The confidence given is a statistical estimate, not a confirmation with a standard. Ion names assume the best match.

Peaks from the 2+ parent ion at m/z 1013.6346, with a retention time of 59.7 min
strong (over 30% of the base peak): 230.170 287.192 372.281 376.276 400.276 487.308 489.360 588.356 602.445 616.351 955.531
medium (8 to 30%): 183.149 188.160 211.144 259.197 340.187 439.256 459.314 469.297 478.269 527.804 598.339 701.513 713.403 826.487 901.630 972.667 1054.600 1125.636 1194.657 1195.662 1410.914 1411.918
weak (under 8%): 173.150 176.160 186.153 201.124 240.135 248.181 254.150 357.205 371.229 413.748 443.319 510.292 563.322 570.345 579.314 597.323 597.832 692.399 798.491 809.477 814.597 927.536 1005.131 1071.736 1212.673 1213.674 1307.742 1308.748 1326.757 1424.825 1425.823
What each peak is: y1+ at 376.28, y2+ at 489.36, y3+ at 602.45, y4+ at 701.51, y5+ at 814.60, y6+ at 901.63, y7+ at 972.67, y8+ at 1071.74, y11+ at 1410.91, b1+ at 287.19, b2+ at 400.28, b3+ at 487.31, b4+ at 616.35, b5+ at 713.40, b6+ at 826.49, b7+ at 955.53, b8+ at 1054.60, b9+ at 1125.64, b10+ at 1212.67, b12+ at 1424.83, b3-H2O+ at 469.30, b4-H2O+ at 598.34, b10-H2O+ at 1194.66, b11-H2O+ at 1307.74, a1+ at 259.20, a2+ at 372.28, a3+ at 459.31, a4+ at 588.36, a6+ at 798.49, a7+ at 927.54, int. PL-CO at 183.15, int. IS at 201.12, int. PL at 211.14, int. EPL at 340.19, int. VASI at 371.23, int. PLEV at 439.26, int. PLEVA at 510.29, int. PLEVAS at 597.32, cleaved tag at 230.17, b10-H2O+ M+1 at 1195.66, b10+ M+1 at 1213.67, b11-H2O+ M+1 at 1308.75, y11+ M+1 at 1411.92, b12+ M+1 at 1425.82
Matches:
* (tmt)-GISEPLEVASIVIIK(tmt) (99%)
Modified residues: a TMT 6/10/11-plex tag on the N-terminus and a TMT 6/10/11-plex tag on K15
Chemical formula: C88[13C]8H166N18[15N]2O26
Monoisotopic mass: 2025.2491 Da
Error: +2.7 ppm
Share of listed intensity explained: 89%
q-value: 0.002
Measured neutral mass: 2025.255 Da
Termini: one end was not made by the enzyme

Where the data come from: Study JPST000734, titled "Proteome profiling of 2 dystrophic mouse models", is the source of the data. Sample origin: Mus musculus. Recorded for this sample: strain: C57BL/6 background; material: tibialis anterior muscle; health: mixed: healthy and Duchenne muscular dystrophy models; time: 16 weeks of age; multiplexed genotypes: wild type, mdx, mdx52 (3 mice each); fraction: IEF fraction 55. Enzymatic digestion was performed using trypsin. The instrument was Q Exactive, and the fragmentation method was HCD.